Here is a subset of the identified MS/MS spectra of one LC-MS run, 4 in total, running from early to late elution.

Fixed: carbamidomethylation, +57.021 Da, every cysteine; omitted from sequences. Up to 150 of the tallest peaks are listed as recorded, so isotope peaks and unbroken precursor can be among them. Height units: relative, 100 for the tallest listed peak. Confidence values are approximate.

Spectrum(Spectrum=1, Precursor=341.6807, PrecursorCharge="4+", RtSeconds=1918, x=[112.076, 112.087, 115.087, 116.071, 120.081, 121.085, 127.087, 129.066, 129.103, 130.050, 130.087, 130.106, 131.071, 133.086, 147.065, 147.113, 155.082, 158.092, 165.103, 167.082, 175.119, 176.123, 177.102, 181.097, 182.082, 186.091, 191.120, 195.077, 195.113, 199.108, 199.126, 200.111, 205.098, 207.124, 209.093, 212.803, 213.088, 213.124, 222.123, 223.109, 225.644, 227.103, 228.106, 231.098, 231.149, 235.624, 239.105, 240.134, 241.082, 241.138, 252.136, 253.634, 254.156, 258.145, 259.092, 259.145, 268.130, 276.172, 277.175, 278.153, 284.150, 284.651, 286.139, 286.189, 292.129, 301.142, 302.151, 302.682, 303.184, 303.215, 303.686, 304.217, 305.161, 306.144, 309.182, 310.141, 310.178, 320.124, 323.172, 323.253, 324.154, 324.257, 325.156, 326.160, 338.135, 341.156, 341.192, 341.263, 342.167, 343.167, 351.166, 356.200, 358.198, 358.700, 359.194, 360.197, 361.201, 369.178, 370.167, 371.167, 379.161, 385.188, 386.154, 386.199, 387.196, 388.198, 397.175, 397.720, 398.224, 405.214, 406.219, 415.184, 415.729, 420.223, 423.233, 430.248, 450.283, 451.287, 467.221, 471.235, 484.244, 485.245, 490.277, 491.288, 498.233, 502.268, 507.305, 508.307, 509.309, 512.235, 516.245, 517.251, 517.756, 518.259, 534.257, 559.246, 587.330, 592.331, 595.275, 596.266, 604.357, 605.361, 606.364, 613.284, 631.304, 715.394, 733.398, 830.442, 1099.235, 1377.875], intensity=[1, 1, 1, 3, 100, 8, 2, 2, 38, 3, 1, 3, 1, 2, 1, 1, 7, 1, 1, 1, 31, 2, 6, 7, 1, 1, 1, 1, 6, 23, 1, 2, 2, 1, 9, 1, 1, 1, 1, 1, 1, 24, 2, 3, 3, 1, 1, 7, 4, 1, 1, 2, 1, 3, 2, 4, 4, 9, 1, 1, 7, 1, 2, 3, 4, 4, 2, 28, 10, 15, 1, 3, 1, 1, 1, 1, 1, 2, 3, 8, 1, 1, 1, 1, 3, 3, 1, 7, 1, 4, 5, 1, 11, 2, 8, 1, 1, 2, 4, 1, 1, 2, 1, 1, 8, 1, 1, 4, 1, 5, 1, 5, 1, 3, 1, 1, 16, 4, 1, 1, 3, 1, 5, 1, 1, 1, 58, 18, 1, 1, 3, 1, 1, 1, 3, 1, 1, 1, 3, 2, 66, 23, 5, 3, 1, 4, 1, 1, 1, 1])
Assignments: 175.119 -> y1 +R; 303.215 -> y2 +K; 450.283 -> y3 +F; 225.644 -> y3^2; 507.305 -> y4 +G; 254.156 -> y4^2; 604.357 -> y5 +P; 302.682 -> y5^2; 733.398 -> y6 +E; 415.729 -> y7^2 +P; 276.172 -> b2 +FK; 405.214 -> b3 +E; 534.257 -> b4 +E; 631.304 -> b5 +P; 158.092 -> y1-NH3; 286.189 -> y2-NH3; 490.277 -> y4-NH3; 587.330 -> y5-NH3; 715.394 -> y6-H2O; 358.198 -> y6-H2O^2; 259.145 -> b2-NH3; 516.245 -> b4-H2O; 127.087 -> int. PG-CO; 155.082 -> int. PG; 177.102 -> int. GF-CO; 199.108 -> int. EP-CO; 205.098 -> int. GF; 209.093 -> int. EP-H2O; 227.103 -> int. EP; 231.098 -> int. EE-CO; 240.134 -> int. KE-H2O; 241.082 -> int. EE-H2O; 258.145 -> int. KE; 259.092 -> int. EE; 302.151 -> int. PGF; 306.144 -> int. PEP-H2O; 324.154 -> int. PEP; 430.248 -> int. PGFK; 484.244 -> int. KEEP; 112.087 -> immonium R-NH3; 120.081 -> immonium F; 121.085 -> immonium F+i; 176.123 -> y1+i; 200.111 -> int. EP-CO+i; 228.106 -> int. EP+i; 241.138 -> int. KE-H2O+i; 277.175 -> b2+i; 303.184 -> y5^2+i; 303.686 -> y5^2+2i; 304.217 -> y2+i; 358.700 -> y6-H2O^2+i; 406.219 -> b3+i; 451.287 -> y3+i; 485.245 -> int. KEEP+i; 508.307 -> y4+i; 509.309 -> y4+2i; 517.251 -> b4-H2O+i; 518.259 -> b4-H2O+2i; 605.361 -> y5+i; 606.364 -> y5+2i
Top candidate: FKEEPEPGFKR, almost certain

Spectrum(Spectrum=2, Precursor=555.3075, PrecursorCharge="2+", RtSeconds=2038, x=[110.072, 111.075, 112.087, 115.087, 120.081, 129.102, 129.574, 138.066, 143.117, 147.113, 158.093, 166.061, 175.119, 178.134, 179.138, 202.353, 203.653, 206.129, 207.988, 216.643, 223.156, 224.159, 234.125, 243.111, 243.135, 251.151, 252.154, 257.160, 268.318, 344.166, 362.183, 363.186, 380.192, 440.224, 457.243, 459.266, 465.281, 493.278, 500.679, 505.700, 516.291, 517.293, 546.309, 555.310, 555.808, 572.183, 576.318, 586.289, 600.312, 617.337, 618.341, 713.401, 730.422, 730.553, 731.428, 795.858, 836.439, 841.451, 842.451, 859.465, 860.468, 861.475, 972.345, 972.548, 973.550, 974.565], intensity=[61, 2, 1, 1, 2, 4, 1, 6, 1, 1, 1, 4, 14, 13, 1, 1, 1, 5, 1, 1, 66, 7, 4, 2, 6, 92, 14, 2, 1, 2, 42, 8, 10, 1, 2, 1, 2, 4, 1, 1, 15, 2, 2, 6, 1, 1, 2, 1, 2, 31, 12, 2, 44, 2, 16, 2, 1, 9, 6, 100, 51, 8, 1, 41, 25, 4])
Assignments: 175.119 -> y1 +R; 459.266 -> y4 +GQV; 516.291 -> y5 +G; 617.337 -> y6 +T; 730.422 -> y7 +I; 859.465 -> y8 +E; 972.548 -> y9 +L; 251.151 -> b2 +HL; 380.192 -> b3 +E; 493.278 -> b4 +I; 158.093 -> y1-NH3; 257.160 -> y2-NH3; 600.312 -> y6-NH3; 713.401 -> y7-NH3; 841.451 -> y8-H2O; 362.183 -> b3-H2O; 576.318 -> b5-H2O; 223.156 -> a2; 465.281 -> a4; 555.310 -> precursor^2; 243.111 -> int. GGQ; 243.135 -> int. LE; 110.072 -> immonium H; 112.087 -> immonium R-NH3; 111.075 -> immonium H+i; 224.159 -> a2+i; 252.154 -> b2+i; 363.186 -> b3-H2O+i; 517.293 -> y5+i; 555.808 -> precursor^2+i; 618.341 -> y6+i; 731.428 -> y7+i; 842.451 -> y8-H2O+i; 860.468 -> y8+i; 861.475 -> y8+2i; 973.550 -> y9+i
Top candidate: HLEITGGQVR, almost certain

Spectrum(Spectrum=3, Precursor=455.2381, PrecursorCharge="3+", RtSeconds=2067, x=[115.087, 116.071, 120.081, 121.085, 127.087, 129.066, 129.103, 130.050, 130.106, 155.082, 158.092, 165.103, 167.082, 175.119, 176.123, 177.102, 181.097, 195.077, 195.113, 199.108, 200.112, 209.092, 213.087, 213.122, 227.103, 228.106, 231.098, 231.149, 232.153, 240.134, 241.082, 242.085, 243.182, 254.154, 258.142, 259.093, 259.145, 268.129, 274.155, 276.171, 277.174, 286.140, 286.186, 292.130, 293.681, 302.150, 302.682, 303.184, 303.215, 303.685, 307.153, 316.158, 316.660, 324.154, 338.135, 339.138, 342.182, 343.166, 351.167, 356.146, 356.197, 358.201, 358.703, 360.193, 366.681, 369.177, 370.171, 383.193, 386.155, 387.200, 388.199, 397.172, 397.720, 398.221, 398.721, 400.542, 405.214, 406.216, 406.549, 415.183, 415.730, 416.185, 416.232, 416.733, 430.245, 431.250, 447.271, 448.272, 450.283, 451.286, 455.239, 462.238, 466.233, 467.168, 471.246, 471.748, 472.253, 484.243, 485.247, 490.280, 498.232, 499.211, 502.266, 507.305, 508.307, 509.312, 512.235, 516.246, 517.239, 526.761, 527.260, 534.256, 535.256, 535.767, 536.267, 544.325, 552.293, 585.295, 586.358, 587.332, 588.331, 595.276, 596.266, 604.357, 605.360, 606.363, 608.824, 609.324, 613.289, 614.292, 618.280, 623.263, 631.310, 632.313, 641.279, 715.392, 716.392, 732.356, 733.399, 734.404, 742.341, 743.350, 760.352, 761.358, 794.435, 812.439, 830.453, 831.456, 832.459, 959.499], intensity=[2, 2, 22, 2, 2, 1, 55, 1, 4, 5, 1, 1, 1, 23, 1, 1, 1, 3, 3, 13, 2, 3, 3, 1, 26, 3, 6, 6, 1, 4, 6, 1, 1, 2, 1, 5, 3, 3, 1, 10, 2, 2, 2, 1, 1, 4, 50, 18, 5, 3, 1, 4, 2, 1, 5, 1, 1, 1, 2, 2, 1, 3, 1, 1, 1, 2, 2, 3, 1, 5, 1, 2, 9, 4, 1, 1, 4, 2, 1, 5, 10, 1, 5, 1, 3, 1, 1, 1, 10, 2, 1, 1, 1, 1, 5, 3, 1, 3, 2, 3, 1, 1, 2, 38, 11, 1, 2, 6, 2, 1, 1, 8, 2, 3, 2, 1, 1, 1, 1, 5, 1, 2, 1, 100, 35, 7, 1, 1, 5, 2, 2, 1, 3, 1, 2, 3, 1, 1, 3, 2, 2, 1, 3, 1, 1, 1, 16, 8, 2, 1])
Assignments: 175.119 -> y1 +R; 303.215 -> y2 +K; 450.283 -> y3 +F; 507.305 -> y4 +G; 254.154 -> y4^2; 604.357 -> y5 +P; 302.682 -> y5^2; 733.399 -> y6 +E; 830.453 -> y7 +P; 415.730 -> y7^2; 959.499 -> y8 +E; 608.824 -> y10^2 +KE; 406.216 -> y10^3; 276.171 -> b2 +FK; 405.214 -> b3 +E; 534.256 -> b4 +E; 631.310 -> b5 +P; 316.158 -> b5^2; 760.352 -> b6 +E; 158.092 -> y1-NH3; 286.186 -> y2-NH3; 490.280 -> y4-NH3; 587.332 -> y5-NH3; 715.392 -> y6-H2O; 358.201 -> y6-H2O^2; 812.439 -> y7-H2O; 471.246 -> y8-H2O^2; 535.767 -> y9-H2O^2; 259.145 -> b2-NH3; 387.200 -> b3-H2O; 516.246 -> b4-H2O; 307.153 -> b5-H2O^2; 742.341 -> b6-H2O; 732.356 -> a6; 455.239 -> precursor^3; 127.087 -> int. PG-CO; 155.082 -> int. PG; 199.108 -> int. EP-CO; 209.092 -> int. EP-H2O; 227.103 -> int. EP; 231.098 -> int. EE-CO; 241.082 -> int. EE-H2O; 259.093 -> int. EE; 302.150 -> int. PGF; 324.154 -> int. PEP; 338.135 -> int. EEP-H2O; 356.146 -> int. EEP; 430.245 -> int. PGFK; 484.243 -> int. KEEP; 120.081 -> immonium F; 121.085 -> immonium F+i; 176.123 -> y1+i; 200.112 -> int. EP-CO+i; 228.106 -> int. EP+i; 242.085 -> int. EE-H2O+i; 277.174 -> b2+i; 303.184 -> y5^2+i; 303.685 -> y5^2+2i; 316.660 -> b5^2+i; 339.138 -> int. EEP-H2O+i; 358.703 -> y6-H2O^2+i; 406.549 -> y10^3+i; 416.232 -> y7^2+i; 416.733 -> y7^2+2i; 431.250 -> int. PGFK+i; 451.286 -> y3+i; 471.748 -> y8-H2O^2+i; 472.253 -> y8-H2O^2+2i; 485.247 -> int. KEEP+i; 508.307 -> y4+i; 509.312 -> y4+2i; 535.256 -> b4+i; 536.267 -> y9-H2O^2+i; 588.331 -> y5-NH3+i; 605.360 -> y5+i; 606.363 -> y5+2i; 609.324 -> y10^2+i; 632.313 -> b5+i; 716.392 -> y6-H2O+i; 734.404 -> y6+i; 743.350 -> b6-H2O+i; 761.358 -> b6+i; 831.456 -> y7+i; 832.459 -> y7+2i
Top candidate: FKEEPEPGFKR, almost certain

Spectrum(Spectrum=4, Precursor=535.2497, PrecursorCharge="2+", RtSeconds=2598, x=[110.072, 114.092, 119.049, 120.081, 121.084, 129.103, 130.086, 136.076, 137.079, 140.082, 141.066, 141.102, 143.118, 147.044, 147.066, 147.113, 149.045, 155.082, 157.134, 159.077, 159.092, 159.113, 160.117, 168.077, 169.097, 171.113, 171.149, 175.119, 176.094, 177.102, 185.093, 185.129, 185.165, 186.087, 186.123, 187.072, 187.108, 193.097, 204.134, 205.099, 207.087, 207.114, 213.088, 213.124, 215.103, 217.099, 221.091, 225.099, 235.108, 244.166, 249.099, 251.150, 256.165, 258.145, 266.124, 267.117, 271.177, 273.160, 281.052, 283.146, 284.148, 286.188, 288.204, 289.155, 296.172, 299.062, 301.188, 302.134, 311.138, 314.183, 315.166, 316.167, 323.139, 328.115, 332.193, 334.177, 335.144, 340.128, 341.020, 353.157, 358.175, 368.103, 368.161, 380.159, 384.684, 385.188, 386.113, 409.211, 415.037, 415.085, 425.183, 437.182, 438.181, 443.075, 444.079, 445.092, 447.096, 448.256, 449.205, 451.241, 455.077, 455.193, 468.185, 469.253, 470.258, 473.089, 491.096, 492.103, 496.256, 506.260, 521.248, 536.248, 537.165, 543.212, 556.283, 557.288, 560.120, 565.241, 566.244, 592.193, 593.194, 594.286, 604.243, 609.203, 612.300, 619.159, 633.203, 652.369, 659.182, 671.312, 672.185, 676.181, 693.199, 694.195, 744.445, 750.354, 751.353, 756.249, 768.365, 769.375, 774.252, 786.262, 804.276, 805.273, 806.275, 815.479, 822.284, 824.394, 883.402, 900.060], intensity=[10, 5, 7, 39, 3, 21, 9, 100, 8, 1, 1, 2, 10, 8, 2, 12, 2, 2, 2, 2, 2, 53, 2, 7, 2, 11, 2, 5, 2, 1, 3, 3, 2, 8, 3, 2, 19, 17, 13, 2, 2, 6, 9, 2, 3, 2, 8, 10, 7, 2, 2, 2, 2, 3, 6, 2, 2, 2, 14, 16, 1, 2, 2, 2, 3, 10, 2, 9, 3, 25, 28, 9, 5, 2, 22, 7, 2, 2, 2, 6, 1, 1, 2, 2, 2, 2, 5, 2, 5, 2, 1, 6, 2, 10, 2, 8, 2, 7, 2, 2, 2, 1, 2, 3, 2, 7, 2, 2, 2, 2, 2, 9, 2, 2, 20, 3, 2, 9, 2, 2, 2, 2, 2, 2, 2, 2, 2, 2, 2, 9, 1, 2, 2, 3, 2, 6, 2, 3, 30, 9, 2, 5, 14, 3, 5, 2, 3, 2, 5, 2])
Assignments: 147.113 -> y1 +K; 204.134 -> y2 +G; 332.193 -> y3 +Q; 469.253 -> y4 +H; 556.283 -> y5 +S; 671.312 -> y6 +D; 768.365 -> y7 +P; 384.684 -> y7^2; 187.108 -> b2 +SV; 302.134 -> b3 +D; 129.103 -> y1-H2O; 130.086 -> y1-NH3; 186.123 -> y2-H2O; 314.183 -> y3-H2O; 315.166 -> y3-NH3; 451.241 -> y4-H2O; 750.354 -> y7-H2O; 169.097 -> b2-H2O; 159.113 -> a2; 328.115 -> int. DPD; 340.128 -> int. DSH; 353.157 -> int. SHQ; 437.182 -> int. PDSH; 468.185 -> int. DSHQ; 565.241 -> int. PDSHQ; 110.072 -> immonium H; 160.117 -> a2+i; 316.167 -> y3-NH3+i; 385.188 -> y7^2+i; 438.181 -> int. PDSH+i; 470.258 -> y4+i; 557.288 -> y5+i; 566.244 -> int. PDSHQ+i; 751.353 -> y7-H2O+i; 769.375 -> y7+i
Top candidate: SVDPDSHQGK, almost certain

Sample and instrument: Sample species: Homo sapiens. Fragmentation technique: HCD.